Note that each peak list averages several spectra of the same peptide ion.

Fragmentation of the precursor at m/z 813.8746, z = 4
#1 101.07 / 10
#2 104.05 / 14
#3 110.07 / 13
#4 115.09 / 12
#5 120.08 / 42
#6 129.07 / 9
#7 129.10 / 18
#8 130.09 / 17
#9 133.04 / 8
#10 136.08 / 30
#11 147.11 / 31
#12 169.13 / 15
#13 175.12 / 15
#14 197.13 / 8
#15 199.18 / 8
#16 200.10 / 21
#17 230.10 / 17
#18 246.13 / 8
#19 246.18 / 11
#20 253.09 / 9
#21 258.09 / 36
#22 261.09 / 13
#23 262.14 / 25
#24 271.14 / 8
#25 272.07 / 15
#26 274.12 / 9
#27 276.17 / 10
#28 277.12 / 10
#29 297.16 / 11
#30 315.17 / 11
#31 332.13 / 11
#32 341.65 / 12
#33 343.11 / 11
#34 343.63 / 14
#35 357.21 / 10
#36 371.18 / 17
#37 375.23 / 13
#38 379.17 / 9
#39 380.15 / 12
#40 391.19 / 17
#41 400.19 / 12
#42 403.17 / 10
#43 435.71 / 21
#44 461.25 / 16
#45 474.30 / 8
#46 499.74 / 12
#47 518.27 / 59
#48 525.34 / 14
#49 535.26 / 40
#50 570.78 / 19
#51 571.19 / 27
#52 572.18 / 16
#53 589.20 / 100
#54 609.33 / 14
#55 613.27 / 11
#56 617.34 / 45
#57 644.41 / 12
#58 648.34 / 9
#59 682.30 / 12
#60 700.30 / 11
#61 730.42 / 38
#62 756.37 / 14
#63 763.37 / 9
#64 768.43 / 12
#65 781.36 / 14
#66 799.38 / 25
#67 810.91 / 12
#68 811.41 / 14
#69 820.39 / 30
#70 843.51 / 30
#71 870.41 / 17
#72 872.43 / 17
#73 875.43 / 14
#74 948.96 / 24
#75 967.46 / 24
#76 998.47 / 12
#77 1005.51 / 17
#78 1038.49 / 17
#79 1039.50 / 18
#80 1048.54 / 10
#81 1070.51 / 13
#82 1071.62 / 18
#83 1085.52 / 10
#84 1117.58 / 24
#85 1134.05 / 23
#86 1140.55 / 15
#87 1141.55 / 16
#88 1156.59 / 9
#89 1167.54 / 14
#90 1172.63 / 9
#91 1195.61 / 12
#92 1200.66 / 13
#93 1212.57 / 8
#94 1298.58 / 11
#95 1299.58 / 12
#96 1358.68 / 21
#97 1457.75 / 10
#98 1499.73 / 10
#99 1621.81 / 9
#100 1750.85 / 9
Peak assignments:
- y1, 147.11
- y2, 262.14
- y3, 375.23
- y5, 609.33
- y9, 1048.54
- y10, 1195.61
- y11, 1358.68
- y12, 1457.75
- y13++, 810.91
- y14++, 875.43
- y15++, 948.96
- y16++, 1005.51
- y17++, 1085.52
- y18++, 1134.05
- y18+++, 756.37
- b5, 589.20
- y1-H2O, 129.10
- y1-NH3, 130.09
- y3-H2O, 357.21
- b2-NH3, 272.07
- b3-NH3, 343.11
- b5-H2O, 571.19
- b5-NH3, 572.18
- a1, 101.07
- internal PC(+57.02)L, 371.18
- imm. F, 120.08
- imm. C(cam), 133.04
- imm. Y, 136.08
- y13++ isotope, 811.41
Peptide: QC(+57.02)ADNPVSNPC(+57.02)LFEYVYFARPDSFIDK
Match confidence: confident
Next best: n/a
Theoretical neutral mass: 3251.4692 Da
Protein's organism: Escherichia coli
Order taken from the database: Q1-N5, P6-N9, A19-D22, S23-F24

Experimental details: Sample species: Escherichia coli. The spectra were recorded with HCD fragmentation.